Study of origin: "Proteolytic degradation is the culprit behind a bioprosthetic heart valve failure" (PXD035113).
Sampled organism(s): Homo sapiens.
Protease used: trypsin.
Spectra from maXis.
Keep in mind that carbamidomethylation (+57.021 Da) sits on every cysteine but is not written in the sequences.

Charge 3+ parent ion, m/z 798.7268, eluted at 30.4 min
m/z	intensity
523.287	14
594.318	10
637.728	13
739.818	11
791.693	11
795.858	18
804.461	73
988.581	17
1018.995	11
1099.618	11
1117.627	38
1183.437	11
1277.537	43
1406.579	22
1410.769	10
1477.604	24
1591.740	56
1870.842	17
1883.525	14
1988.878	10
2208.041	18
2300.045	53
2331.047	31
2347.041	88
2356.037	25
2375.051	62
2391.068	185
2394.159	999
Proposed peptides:
* [+43.0058]-KGETFSCMVGHEALPLAFTQK | 35%
Labelled peaks: 523.287 is y4, 594.318 is y5, 795.858 is b14²⁺, 804.461 is y7, 988.581 is y9, 1018.995 is y18²⁺, 1099.618 is y10-H2O, 1117.627 is y10, 1277.537 is b11, 1406.579 is b12, 1410.769 is y13, 1477.604 is b13, 2394.159 is p